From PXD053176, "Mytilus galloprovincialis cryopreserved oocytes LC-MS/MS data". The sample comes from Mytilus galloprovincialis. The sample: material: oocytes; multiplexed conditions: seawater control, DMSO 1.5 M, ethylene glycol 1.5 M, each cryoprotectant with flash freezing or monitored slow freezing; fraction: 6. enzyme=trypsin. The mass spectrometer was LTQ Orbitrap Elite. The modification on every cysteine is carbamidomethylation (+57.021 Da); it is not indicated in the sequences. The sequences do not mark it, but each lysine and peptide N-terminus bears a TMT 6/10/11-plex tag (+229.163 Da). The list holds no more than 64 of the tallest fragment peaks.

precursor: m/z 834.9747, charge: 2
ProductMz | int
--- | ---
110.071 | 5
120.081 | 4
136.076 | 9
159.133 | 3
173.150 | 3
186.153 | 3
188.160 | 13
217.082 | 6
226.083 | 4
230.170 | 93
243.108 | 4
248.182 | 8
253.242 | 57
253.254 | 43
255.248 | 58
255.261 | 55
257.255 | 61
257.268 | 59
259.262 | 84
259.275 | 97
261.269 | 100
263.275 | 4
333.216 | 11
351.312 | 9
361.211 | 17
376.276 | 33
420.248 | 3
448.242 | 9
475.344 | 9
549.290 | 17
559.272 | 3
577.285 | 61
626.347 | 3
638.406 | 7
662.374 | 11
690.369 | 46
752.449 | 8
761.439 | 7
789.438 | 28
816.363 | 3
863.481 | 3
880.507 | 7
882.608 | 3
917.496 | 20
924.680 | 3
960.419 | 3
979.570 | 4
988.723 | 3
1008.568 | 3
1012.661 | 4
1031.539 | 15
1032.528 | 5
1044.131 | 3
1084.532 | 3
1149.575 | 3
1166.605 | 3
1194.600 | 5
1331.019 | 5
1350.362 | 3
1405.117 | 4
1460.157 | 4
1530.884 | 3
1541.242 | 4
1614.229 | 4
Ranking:
- MSELVQNYVK	0.99
Mods: only the fixed ones; Formula: C69[13C]8H127N15[15N]2O21S; Theoretical neutral mass: 1667.9322 Da; Mass error: +1.6 ppm; Bonds covered: 9 of 9; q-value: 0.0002; Protein: thioredoxin-disulfide reductase (NADPH) (MGAL_10B034914, A0A8B6FNI6); Position in protein: 92-101; Taxon: Mytilus galloprovincialis
Fragment annotation: Imm-Y at 136.076, cleaved tag at 230.170, a1 at 333.216, b1 at 361.211, y1 at 376.276, a2 at 420.248, b2 at 448.242, y2 at 475.344, a3 at 549.290, b3-H2O at 559.272, b3 at 577.285, y3 at 638.406, a4 at 662.374, b4 at 690.369, y4 at 752.449, a5 at 761.439, b5 at 789.438, y5-NH3 at 863.481, y5 at 880.507, b6 at 917.496, y6 at 979.570, b7 at 1031.539, a8 at 1166.605, b8 at 1194.600